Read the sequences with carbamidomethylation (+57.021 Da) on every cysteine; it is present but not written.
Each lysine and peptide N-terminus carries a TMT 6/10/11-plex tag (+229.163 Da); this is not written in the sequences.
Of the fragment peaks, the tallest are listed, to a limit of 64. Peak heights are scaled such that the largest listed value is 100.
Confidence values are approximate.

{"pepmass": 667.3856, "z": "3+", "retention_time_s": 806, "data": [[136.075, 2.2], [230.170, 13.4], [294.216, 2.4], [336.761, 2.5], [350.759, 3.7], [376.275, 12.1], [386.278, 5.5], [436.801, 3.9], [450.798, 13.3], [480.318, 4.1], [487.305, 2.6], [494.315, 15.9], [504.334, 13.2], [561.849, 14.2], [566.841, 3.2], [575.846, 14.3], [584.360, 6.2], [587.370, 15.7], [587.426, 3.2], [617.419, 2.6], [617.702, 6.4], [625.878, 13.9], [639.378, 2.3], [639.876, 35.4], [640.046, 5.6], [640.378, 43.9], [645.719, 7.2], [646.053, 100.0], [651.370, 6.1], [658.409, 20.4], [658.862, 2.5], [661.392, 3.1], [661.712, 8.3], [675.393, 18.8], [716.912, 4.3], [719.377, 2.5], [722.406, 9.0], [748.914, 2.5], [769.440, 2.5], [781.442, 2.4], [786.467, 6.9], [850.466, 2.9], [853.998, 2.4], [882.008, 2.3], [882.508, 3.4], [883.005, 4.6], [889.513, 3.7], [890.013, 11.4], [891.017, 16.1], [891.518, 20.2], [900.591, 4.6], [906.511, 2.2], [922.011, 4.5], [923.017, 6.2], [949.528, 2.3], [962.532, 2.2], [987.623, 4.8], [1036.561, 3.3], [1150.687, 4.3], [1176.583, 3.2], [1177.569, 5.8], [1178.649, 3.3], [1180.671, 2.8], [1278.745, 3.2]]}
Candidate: KLAESYQAM[Oxidation]QK
Assignment confidence: 0.99
Mods: oxidation on M9 | Elemental formula: C80[13C]12H153N18[15N]3O25S | Theoretical neutral mass: 1999.1381 Da | Mass error: -1.6 ppm | Share of listed intensity explained: 69% | Source protein: Nascent polypeptide-associated complex subunit beta (CTHT_0014390, G0S1Q0) | Position in protein: 155-165 | Taxon: Chaetomium thermophilum | Measured neutral mass: 1999.135 Da | Residues the ladder does not order: none
Peak identities:
136.075  immonium Y
230.170  intact tag
294.216  b1++
350.759  b2++
376.275  y1+
386.278  b3++
450.798  b4++
487.305  y2-NH3+
494.315  b5++
504.334  y2+
566.841  b6-H2O++
575.846  b6++
587.370  y3-CH4SO+
587.426  b1+
639.876  b7++
640.378  b7++ 13C
646.053  parent-CH4SO+++
651.370  y3+
658.409  y4-CH4SO+
661.712  parent-NH3+++
675.393  b8++
722.406  y4+
748.914  b9++
786.467  y5-CH4SO+
850.466  y5+
900.591  b4+
949.528  y6-CH4SO+
987.623  b5+
1036.561  y7-CH4SO+
1150.687  b6+
1278.745  b7+

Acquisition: The sample derives from Thermochaetoides thermophila. Experimental condition: strain: CGMCC 3.17990; material: mycelium; medium: CCM medium; time: 3 days growth; temperature: 30, 50 and 55 °C mixed in one TMT set; fraction: 1. Protein digestion was performed with trypsin. Acquisition: HCD on Q Exactive Plus.